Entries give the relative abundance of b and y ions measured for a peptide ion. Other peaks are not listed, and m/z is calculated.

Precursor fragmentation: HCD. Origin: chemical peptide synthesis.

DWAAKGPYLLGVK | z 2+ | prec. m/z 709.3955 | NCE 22
147.113 15 y1
246.181 5 y2
302.114 30 b2
303.203 17 y3
373.151 61 b3
416.287 8 y4
444.188 51 b4
487.805 6 y9^2
523.324 19 y10^2
529.371 2 y5
558.298 2 b10^2
558.842 56 y11^2
572.283 12 b5
586.809 11 b11^2
629.304 12 b6
636.343 3 b12^2
651.882 100 y12^2
789.487 17 y7
846.508 92 y8
889.420 2 b8
974.603 24 y9
1045.641 17 y10
1115.588 6 b10
1116.678 11 y11
1172.610 7 b11
1271.678 7 b12

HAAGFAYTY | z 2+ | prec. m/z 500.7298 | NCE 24
182.081 67 y1
209.103 7 b2
278.137 3 b6^2
280.140 2 b3
283.129 77 y2
337.162 1 b4
359.669 10 b7^2
410.193 32 b8^2
446.192 4 y3
484.230 10 b5
555.267 61 b6
718.331 100 b7
819.378 43 b8

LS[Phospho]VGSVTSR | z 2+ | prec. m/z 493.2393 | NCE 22
175.119 2 y1
262.151 4 y2
281.090 26 b2
353.198 6 y7^2
363.199 23 y3
380.158 4 b3
437.180 4 b4
462.267 16 y4
549.299 18 y5
606.321 100 y6
705.389 46 y7
872.387 20 y8

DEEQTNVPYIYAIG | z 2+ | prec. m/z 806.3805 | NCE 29
189.123 49 y2
245.077 19 b2
260.160 6 y3
374.119 16 b3
423.224 9 y4
502.178 9 b4
603.226 16 b5
717.269 7 b6
796.424 32 y7
816.337 100 b7
1076.453 23 b9
1189.537 32 b10
1423.638 7 b12

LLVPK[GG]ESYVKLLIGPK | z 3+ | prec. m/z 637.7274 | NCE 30
227.175 33 b2
244.166 1 y2
301.187 4 y3
326.244 3 b3
414.271 1 y4
527.355 1 y5
640.439 2 y6
744.943 4 y12^2
768.534 2 y7
793.469 100 y13^2
794.477 35 b6
843.003 31 y14^2
899.545 2 y15^2
1117.698 1 y10
1246.741 2 y11

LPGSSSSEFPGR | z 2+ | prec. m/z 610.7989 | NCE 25
175.119 3 y1
211.144 5 b2
268.166 2 b3
329.193 7 y3
355.198 3 b4
442.230 2 b5
476.262 4 y4
505.731 2 y10^2
554.257 100 y11^2
605.304 2 y5
692.336 5 y6
745.336 2 b8
779.368 7 y7
866.400 6 y8
892.405 1 b9
953.432 6 y9
1010.454 22 y10
1107.506 5 y11

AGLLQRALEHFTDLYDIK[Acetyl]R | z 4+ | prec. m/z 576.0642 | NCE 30
129.066 1 b2
175.119 4 y1
229.658 5 y3^2
287.171 2 y4^2
345.224 25 y2
368.703 5 y5^2
458.309 24 y3
545.312 8 b10^2
573.336 67 y4
606.817 2 y9^2
618.846 6 b11^2
669.370 6 b12^2
687.369 2 y16^3
725.064 1 y17^3
726.883 100 b13^2
736.399 11 y5
744.071 5 y18^3
783.425 49 b14^2
864.957 2 b15^2
922.471 9 b16^2
952.557 5 b9
1089.616 2 b10

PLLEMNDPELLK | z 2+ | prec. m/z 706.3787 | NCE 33
147.113 14 y1
211.144 100 b2
260.197 15 y2
324.228 23 b3
373.281 11 y3
453.271 29 b4
502.324 2 y4
584.311 5 b5
599.376 86 y5
601.310 1 y10^2
714.403 7 y6
813.381 17 b7
828.446 13 y7
959.487 22 y8
1039.476 7 b9
1088.529 26 y9
1152.561 2 b10
1201.613 36 y10
1314.697 8 y11

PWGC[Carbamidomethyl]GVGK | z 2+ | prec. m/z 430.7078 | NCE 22
147.113 8 y1
204.134 14 y2
284.139 36 b2
341.161 3 b3
360.224 1 y4
382.181 4 y7^2
501.191 3 b4
520.255 4 y5
558.213 2 b5
577.276 100 y6
657.281 10 b6
714.303 1 b7
763.356 84 y7